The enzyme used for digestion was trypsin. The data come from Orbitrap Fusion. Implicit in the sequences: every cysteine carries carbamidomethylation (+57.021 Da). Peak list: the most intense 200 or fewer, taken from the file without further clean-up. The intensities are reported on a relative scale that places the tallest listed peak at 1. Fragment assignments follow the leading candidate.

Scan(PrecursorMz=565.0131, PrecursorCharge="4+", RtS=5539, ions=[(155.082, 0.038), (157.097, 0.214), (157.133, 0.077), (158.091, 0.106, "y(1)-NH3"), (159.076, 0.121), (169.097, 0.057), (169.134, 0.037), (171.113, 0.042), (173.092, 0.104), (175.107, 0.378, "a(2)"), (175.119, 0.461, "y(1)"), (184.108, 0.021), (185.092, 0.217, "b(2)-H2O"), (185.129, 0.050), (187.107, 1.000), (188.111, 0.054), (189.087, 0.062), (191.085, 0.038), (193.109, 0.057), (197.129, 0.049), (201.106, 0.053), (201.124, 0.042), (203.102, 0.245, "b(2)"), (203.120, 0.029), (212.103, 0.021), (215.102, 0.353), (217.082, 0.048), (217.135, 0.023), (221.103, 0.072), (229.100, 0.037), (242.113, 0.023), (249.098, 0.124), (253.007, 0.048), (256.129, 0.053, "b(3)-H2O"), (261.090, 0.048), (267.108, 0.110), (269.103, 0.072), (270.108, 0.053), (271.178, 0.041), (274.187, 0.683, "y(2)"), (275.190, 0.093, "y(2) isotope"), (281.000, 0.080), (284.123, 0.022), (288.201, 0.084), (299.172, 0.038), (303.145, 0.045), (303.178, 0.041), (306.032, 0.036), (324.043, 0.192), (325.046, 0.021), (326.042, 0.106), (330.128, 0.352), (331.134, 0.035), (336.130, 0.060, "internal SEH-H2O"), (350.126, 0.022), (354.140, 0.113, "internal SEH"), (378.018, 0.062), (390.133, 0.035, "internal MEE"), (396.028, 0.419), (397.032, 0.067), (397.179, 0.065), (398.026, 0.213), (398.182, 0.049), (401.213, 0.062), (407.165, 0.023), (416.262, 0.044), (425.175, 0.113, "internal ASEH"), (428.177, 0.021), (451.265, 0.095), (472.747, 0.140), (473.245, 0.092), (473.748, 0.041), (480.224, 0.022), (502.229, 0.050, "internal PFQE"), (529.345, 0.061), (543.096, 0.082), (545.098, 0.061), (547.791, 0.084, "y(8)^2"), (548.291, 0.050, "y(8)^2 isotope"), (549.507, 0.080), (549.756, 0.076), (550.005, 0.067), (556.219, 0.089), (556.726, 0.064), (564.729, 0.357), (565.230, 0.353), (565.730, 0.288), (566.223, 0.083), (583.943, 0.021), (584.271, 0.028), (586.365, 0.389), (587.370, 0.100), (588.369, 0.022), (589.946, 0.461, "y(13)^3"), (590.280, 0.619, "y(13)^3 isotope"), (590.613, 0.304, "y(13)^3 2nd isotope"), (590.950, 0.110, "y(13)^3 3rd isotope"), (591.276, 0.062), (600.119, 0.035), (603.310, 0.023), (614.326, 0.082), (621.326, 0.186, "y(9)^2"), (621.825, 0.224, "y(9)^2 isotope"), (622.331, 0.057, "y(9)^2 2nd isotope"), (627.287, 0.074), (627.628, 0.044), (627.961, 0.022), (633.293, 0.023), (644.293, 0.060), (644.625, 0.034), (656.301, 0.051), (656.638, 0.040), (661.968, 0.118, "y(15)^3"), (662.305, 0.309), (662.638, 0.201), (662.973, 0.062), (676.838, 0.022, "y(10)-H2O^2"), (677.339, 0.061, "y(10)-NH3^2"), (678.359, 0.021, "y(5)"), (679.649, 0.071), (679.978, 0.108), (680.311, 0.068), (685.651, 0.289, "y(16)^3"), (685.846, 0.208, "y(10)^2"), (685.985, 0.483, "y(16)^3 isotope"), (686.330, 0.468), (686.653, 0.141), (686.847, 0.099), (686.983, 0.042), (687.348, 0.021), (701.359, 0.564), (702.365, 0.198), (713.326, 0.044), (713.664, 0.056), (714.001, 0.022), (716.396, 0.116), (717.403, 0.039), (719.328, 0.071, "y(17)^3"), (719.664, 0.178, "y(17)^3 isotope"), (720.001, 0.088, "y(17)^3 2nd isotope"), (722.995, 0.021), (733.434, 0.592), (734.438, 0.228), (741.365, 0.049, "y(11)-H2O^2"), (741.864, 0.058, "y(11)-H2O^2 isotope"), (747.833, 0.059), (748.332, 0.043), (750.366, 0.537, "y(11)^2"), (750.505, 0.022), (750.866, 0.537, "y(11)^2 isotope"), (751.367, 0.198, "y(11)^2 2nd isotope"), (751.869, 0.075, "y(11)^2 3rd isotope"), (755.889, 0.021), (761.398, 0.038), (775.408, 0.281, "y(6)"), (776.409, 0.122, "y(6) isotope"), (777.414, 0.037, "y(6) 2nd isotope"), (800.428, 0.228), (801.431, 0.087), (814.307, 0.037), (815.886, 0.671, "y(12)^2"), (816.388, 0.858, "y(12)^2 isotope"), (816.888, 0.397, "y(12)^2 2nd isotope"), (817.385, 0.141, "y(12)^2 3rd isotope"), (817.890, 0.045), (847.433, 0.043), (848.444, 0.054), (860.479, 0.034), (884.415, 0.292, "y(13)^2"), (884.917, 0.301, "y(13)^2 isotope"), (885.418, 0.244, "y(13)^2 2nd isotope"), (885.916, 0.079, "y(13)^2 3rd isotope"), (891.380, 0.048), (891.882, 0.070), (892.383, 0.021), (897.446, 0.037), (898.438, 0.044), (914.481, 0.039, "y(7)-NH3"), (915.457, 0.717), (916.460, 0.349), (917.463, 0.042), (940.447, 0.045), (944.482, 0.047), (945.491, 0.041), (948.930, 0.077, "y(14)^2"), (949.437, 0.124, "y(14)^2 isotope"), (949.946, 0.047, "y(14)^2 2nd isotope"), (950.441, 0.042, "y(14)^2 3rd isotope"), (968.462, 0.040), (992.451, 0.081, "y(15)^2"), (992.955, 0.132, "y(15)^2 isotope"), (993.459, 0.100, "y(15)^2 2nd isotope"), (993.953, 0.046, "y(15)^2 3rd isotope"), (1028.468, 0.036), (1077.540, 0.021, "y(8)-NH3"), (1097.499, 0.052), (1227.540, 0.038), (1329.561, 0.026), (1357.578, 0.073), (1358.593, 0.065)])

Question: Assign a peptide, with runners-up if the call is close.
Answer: TTASEHMEEFYRPFQEVR
Estimated probability: 0.99

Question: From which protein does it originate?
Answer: Homoserine O-acetyltransferase (metAA, Q5LSN6, Ruegeria pomeroyi), residues 79 to 96.

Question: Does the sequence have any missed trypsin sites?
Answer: None present.